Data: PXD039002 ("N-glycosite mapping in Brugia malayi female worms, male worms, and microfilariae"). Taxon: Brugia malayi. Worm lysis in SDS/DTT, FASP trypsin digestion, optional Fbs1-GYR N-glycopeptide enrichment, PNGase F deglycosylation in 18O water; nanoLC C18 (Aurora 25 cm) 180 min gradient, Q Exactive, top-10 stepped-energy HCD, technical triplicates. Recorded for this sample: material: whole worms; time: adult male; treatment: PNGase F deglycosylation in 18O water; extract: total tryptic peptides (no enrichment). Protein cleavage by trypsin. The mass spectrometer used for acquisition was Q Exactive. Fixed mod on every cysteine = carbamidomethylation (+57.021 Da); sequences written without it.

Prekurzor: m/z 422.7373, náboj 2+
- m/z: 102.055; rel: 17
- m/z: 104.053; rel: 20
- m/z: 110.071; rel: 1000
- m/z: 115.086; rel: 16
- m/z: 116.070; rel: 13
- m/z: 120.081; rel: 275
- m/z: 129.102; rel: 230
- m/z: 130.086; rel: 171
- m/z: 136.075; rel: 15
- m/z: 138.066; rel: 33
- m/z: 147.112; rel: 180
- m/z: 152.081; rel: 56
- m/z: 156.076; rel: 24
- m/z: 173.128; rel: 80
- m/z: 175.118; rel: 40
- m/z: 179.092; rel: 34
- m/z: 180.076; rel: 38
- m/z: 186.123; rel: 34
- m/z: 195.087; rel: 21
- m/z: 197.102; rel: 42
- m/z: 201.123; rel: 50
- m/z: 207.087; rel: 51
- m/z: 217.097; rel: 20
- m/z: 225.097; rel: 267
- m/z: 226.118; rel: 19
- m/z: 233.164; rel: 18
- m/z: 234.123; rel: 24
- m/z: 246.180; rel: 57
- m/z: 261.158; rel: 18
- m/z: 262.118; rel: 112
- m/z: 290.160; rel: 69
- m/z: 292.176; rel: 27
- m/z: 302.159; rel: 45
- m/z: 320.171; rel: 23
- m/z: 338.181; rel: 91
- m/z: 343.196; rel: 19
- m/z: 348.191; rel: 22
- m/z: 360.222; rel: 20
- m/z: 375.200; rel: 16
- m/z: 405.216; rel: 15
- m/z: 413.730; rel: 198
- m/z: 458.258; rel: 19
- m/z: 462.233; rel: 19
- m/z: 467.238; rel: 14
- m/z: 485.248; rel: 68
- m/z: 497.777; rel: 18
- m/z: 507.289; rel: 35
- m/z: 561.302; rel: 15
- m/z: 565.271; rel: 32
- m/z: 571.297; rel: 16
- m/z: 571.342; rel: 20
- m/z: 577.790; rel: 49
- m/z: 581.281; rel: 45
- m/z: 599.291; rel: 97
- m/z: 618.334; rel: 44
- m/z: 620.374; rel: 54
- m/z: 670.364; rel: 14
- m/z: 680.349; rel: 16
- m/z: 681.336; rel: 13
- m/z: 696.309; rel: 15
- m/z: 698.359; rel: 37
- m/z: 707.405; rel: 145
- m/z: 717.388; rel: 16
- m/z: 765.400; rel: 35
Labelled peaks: y1 +K = 147.112; y2 +V = 246.180; y3 +N = 360.222; y4 +F = 507.289; y5 +I = 620.374; y6 +S = 707.405; b2 +HS = 225.097; b3 +I = 338.181; b4 +F = 485.248; b5 +N = 599.291; b6 +V = 698.359; y1-H2O = 129.102; y1-NH3 = 130.086; y3-NH3 = 343.196; b2-H2O = 207.087; b3-H2O = 320.171; b4-H2O = 467.238; b4-H2O²⁺ = 234.123; b5-H2O = 581.281; b6-H2O = 680.349; b6-NH3 = 681.336; a2 = 197.102; a5 = 571.297; a6 = 670.364; precursor-H2O²⁺ = 413.730; int SI-CO = 173.128; int SI = 201.123; int IF-CO = 233.164; int IF = 261.158; int FN = 262.118; int SIF = 348.191; int IFN = 375.200; int SIFN = 462.233; H immonium = 110.071; F immonium = 120.081
Suggested sequence: HSIFNVK (0.99)
Precursor error: -0.3 ppm; Matched intensity: 81%; Bonds covered: 6 of 6; Protein match: Calponin-homology (CH) domain-containing protein (Bm7639, A0A4E9FH07); Protein's organism: Brugia malayi; Measured neutral mass: 843.460 Da; Order not shown by the fragments: none